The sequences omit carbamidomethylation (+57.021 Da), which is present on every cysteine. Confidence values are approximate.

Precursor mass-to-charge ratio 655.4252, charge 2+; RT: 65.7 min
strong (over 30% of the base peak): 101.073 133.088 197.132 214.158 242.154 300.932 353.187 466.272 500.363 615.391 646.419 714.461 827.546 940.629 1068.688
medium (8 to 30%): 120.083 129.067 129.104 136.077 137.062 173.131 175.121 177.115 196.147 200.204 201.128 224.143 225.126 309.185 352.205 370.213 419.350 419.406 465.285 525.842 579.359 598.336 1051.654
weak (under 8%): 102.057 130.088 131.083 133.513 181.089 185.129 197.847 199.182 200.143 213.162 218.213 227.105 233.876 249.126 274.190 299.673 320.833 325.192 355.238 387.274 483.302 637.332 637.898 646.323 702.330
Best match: QIQLLVDILVR
Assignment confidence: 0.99
Modified residues: none
Formula: C60H108N16O16
Mass error: +17.5 ppm
Matched intensity: 67%
Bond coverage: 9 of 10
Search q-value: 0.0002
Protein: DUF664 domain-containing protein (RAK27_10970, A0AAW9K374)
Position in protein: 3-13
Observed mass: 1308.836 Da
Order not shown by the fragments: Q1-I2
Fragment ions: b3-NH3 = 353.19 | y7 = 827.55 | y6 = 714.46 | a2 = 214.16 | y8 = 940.63 | y9 = 1068.69 | prec-H2O²⁺ = 646.42 | y5 = 615.39 | y4 = 500.36 | b2 = 242.15 | b4-NH3 = 466.27 | a1 = 101.07 | b2-H2O = 224.14 | b3-H2O = 352.21 | y1 = 175.12 | b3 = 370.21 | b2-NH3 = 225.13 | y9-NH3 = 1051.65 | y9-H2O²⁺ = 525.84 | b4-H2O = 465.29 | b5-NH3 = 579.36 | y3 = 387.27 | y2 = 274.19 | int(IQL) = 355.24 | b4 = 483.30 | int(LV) = 213.16

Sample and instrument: Sample details: material: bacterial cells; medium: meat simulation medium; time: exponential growth phase. The protease used was trypsin. The fragmentation method was HCD, and the measurements were made on Q Exactive HF-X.